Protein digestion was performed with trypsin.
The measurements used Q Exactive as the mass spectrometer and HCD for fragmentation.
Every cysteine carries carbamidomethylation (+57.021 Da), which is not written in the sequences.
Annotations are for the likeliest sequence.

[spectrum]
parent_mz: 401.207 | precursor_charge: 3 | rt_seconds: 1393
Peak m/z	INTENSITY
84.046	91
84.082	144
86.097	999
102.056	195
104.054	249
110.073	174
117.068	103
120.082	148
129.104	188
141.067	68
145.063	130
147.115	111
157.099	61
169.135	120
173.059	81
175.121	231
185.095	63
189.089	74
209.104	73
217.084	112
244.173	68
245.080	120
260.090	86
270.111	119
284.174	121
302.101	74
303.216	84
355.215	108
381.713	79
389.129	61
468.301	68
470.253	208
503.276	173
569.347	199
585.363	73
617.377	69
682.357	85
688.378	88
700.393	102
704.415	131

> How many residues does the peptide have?
11 amino acid residues.

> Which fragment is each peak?
y1 +K at 147.115, y2 +H at 284.174, y3 +A at 355.215, y4 +L at 468.301, y5 +T at 569.347, y6 +M at 700.393, b2 +SG at 145.063, b3 +D at 260.090, b4 +E at 389.129, y1-H2O at 129.104, a2 at 117.068, GD internal at 173.059, DE-CO internal at 217.084, DE internal at 245.080, GDE internal at 302.101, imm. E-H2O at 84.046, imm. K-NH3 at 84.082, imm. L/I at 86.097, imm. E at 102.056, imm. M at 104.054, imm. H at 110.073

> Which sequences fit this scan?
SGDELMTLAHK [confident, 99%]

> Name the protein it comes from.
Serine-threonine kinase receptor-associated protein (STRAP, Q9Y3F4), residues 90 to 100.

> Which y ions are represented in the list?
y1, y2, y3, y4, y5 and y6.